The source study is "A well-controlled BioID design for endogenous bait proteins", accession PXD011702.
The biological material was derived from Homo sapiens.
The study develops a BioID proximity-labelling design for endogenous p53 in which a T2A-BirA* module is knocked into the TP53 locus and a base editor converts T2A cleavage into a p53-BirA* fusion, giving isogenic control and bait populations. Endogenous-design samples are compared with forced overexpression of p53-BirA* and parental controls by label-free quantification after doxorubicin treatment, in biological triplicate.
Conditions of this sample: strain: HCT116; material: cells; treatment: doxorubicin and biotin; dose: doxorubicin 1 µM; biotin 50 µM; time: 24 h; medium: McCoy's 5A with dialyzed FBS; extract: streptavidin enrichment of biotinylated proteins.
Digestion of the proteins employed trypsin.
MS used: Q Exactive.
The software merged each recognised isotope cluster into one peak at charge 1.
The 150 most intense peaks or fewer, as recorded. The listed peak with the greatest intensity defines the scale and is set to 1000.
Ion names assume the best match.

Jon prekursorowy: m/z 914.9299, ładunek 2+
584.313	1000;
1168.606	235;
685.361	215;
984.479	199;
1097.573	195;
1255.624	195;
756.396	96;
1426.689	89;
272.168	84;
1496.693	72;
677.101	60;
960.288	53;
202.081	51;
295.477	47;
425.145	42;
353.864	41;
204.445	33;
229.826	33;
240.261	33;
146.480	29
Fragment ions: 272.168 y2 +PR | 584.313 y5 +PNT | 685.361 y6 +T | 756.396 y7 +A | 984.479 y9 +NN | 1097.573 y10 +L | 1168.606 y11 +A | 1255.624 y12 +S | 1426.689 y14 +GN | 202.081 b2 +NS | 1496.693 y15-NH3
Assignment: NSNSGNSALNNATPNTPR
How sure: 99%
Chemical formula: C71H117N27O30
Calculated monoisotopic mass: 1827.8460 Da
Mass error: -0.4 ppm
Share of listed intensity explained: 87%
Cleavages seen: 10 of 17
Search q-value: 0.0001
Source protein: Myocardin-related transcription factor B (MRTFB, Q9ULH7)
Location: 355-372
Measured neutral mass: 1827.845 Da
Stretches of unproven order: N1-S2, N3-S4, G5-N6, P14-T16, P17-R18